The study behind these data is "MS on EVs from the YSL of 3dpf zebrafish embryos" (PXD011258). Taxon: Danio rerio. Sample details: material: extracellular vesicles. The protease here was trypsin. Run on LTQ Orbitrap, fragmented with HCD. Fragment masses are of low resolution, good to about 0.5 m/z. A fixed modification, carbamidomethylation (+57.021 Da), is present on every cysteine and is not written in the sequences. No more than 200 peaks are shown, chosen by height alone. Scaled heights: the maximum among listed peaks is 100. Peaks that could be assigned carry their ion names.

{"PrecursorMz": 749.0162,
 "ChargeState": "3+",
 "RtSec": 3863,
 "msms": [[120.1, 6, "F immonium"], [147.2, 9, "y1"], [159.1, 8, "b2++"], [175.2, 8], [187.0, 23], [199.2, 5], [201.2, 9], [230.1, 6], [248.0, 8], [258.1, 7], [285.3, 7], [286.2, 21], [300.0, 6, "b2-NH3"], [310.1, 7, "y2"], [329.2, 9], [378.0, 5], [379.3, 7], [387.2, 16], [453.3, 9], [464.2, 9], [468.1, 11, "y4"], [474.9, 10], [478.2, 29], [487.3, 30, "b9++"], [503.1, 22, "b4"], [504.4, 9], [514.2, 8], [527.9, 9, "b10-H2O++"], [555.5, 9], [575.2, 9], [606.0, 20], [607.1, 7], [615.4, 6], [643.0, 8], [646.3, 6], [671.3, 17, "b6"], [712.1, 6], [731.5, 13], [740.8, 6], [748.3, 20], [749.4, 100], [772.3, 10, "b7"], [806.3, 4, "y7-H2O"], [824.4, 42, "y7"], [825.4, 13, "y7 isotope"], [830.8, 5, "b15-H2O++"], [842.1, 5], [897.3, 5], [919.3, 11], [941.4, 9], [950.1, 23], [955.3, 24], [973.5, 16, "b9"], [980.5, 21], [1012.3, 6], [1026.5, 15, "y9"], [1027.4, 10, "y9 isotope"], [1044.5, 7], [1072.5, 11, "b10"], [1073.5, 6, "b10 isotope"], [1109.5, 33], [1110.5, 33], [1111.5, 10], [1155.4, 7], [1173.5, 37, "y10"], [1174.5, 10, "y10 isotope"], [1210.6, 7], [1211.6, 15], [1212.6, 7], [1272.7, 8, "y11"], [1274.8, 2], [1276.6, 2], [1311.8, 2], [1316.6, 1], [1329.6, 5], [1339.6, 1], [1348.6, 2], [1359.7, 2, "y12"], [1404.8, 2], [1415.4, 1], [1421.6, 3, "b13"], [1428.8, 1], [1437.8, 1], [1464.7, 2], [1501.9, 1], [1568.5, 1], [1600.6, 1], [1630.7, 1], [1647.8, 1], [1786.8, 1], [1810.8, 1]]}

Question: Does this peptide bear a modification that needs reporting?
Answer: No reportable modification.

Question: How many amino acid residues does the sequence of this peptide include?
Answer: Number of residues: 20.

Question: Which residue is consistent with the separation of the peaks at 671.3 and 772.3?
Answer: The observed gap, 101.0, agrees with the residue mass of threonine (T), 101.0.

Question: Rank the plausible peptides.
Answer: RCSVPATNSVFSDPCVGTYK
Confidence: 99%
Other candidates: n/a

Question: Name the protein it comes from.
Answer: Si:ch211-250e5.16 protein (si:ch211-250e5.16, A7E2K6), residues 97 to 116 (other genes whose proteins hold it: 6).